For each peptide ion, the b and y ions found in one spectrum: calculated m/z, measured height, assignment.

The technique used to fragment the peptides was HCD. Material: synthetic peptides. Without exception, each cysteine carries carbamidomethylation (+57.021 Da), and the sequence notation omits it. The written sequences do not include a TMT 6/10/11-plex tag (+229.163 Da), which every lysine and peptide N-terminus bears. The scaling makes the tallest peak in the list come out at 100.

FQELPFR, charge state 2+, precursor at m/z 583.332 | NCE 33
175.119	68	y1
322.187	2	y2
377.239	25	b1
419.240	21	y3
505.297	19	b2
532.324	63	y4
634.340	100	b3
661.367	9	y5
747.424	88	b4
789.425	20	y6
844.477	7	b5
991.545	22	b6

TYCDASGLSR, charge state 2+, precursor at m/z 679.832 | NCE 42
175.119	66	y1
262.151	11	y2
331.218	39	b1
375.235	3	y3
432.257	10	y4
494.281	20	b2
519.289	9	y5
590.326	100	y6
654.312	12	b3
705.353	9	y7
769.339	59	b4
840.376	15	b5
865.383	10	y8
927.408	14	b6
984.429	27	b7
1028.447	12	y9
1097.513	2	b8
1184.546	6	b9

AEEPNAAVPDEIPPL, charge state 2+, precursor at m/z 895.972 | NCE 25
229.155	11	y2
326.207	100	y3
559.292	2	b3
780.414	4	y7
841.425	2	b6
912.462	6	b7
1011.531	27	b8
1223.611	1	b10
1352.653	5	b11
1465.737	19	b12